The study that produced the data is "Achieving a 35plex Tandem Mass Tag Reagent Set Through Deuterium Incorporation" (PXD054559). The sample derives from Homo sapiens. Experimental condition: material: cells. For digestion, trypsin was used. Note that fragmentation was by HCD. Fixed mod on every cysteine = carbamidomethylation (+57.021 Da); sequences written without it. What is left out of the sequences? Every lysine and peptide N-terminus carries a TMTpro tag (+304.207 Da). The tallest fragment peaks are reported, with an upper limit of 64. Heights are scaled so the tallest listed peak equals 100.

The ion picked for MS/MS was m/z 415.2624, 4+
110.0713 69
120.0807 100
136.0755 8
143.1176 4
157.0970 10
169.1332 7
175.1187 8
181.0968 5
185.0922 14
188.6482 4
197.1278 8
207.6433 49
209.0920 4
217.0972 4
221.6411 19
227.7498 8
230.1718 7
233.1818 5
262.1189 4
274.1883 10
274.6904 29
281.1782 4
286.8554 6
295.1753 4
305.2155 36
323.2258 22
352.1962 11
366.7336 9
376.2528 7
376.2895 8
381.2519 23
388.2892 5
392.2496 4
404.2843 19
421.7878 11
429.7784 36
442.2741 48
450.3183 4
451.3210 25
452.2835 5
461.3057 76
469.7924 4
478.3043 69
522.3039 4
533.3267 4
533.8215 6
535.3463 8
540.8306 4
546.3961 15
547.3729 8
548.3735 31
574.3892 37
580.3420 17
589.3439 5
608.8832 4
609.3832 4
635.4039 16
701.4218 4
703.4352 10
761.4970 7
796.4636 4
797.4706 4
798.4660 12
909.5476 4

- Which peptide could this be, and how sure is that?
  VGLEPPPGKR
Certainty: confident, 99%

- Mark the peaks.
  y1 175.1187
y5^3 286.8554
whole tag 305.2155
a1 376.2895
y4^2 381.2519
b1 404.2843
y5^2 429.7784
b2 461.3057
y6-NH3^2 469.7924
y6^2 478.3043
y7-H2O^2 533.8215
a3 546.3961
b3 574.3892
b4 703.4352
y4 761.4970

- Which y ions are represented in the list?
  y1, y4, y5 and y6.